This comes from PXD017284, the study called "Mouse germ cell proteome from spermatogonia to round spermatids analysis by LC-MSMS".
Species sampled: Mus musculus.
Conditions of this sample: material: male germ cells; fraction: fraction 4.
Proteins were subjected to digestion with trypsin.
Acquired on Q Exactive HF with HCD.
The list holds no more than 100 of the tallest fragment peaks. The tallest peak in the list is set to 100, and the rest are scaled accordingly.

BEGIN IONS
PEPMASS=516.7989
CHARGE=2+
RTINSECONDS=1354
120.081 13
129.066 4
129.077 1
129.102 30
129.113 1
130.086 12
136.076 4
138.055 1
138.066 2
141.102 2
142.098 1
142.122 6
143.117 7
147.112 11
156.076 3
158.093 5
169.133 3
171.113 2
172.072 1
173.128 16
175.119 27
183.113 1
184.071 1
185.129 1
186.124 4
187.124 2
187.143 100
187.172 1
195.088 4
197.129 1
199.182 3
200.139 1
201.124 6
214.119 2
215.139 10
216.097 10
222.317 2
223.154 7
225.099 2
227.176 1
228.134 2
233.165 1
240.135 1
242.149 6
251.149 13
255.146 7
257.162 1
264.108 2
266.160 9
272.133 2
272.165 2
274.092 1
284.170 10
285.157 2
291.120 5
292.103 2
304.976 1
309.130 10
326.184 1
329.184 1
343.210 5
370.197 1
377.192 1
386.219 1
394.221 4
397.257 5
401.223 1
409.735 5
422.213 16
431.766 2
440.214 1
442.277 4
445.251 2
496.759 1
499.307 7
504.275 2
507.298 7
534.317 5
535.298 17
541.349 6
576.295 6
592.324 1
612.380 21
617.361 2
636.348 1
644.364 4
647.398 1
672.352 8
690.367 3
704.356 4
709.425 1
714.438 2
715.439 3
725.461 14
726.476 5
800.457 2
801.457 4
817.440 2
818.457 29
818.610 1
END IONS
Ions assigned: y(1)-H2O at 129.102, y(1)-NH3 at 130.086, y(1) at 147.112, a(2) at 187.143, b(2)-H2O at 197.129, b(2) at 215.139, y(2)-H2O at 266.160, b(3) at 272.165, y(2) at 284.170, int. IGN at 285.157, y(3) at 397.257, y(7)-NH3^2 at 401.223, y(7)^2 at 409.735, int. GNLH at 422.213, y(4) at 534.317, b(6) at 636.348, y(5) at 647.398, y(7) at 818.457
Best hit: TIGNLHLHK (confidence 99%)
Modifications: none | Theoretical neutral mass: 1031.5876 Da | Intensity explained: 42% | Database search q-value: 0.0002 | Protein: Pantothenate kinase 3 (Pank3, Q8R2W9) | Residues: 127-135 | Order not shown by the fragments: T1-I2